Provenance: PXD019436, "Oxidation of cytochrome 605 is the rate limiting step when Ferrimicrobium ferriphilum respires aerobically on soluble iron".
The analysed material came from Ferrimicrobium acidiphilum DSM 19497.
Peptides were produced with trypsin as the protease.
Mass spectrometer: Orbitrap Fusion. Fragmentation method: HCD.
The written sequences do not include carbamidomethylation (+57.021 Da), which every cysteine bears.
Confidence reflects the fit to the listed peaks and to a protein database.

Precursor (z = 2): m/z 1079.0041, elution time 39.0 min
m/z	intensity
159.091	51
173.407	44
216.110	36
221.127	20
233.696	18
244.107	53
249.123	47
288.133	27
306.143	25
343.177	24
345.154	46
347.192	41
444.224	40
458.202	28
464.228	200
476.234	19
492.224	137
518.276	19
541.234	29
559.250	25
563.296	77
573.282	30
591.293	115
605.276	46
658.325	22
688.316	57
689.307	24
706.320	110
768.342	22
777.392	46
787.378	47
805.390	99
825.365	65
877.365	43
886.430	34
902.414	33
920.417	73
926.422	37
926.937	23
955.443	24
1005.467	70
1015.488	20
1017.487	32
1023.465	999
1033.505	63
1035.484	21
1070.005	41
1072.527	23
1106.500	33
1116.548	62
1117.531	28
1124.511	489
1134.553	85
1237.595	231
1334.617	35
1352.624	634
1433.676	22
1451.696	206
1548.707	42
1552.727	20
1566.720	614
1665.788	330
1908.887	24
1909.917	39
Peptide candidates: {"FTGWVDVDLTPTGYEEAEK": 0.99}
Modified residues: none
Molecular formula: C98H141N21O34
Calculated monoisotopic mass: 2155.9950 Da
Mass error: -0.6 ppm
Share of listed intensity explained: 92%
From protein: 2,3-bisphosphoglycerate-dependent phosphoglycerate mutase (gpmA, A0A0D8FVC7)
Residues: 20-38
Taxon: Ferrimicrobium acidiphilum
Observed mass: 2155.994 Da
Order not shown by the fragments: A17-K19
Peak assignments: {"347.192": "y3", "476.234": "y4", "605.276": "y5", "768.342": "y6", "825.365": "y7", "926.422": "y8", "1023.465": "y9", "1124.511": "y10", "1237.595": "y11", "1352.624": "y12", "1451.696": "y13", "1566.720": "y14", "1665.788": "y15", "1908.887": "y17", "1005.467": "y18²⁺", "249.123": "b2", "306.143": "b3", "492.224": "b4", "591.293": "b5", "706.320": "b6", "805.390": "b7", "920.417": "b8", "1033.505": "b9", "1134.553": "b10", "1552.727": "b14", "1106.500": "y10-H2O", "1334.617": "y12-H2O", "1433.676": "y13-H2O", "1548.707": "y14-H2O", "288.133": "b3-H2O", "573.282": "b5-H2O", "688.316": "b6-H2O", "787.378": "b7-H2O", "902.414": "b8-H2O", "1015.488": "b9-H2O", "1116.548": "b10-H2O", "221.127": "a2", "464.228": "a4", "563.296": "a5", "777.392": "a7", "1070.005": "prec-H2O²⁺", "244.107": "int. GW", "343.177": "int. GWV", "345.154": "int. TGW", "444.224": "int. TGWV", "458.202": "int. GWVD", "159.091": "imm(W)"}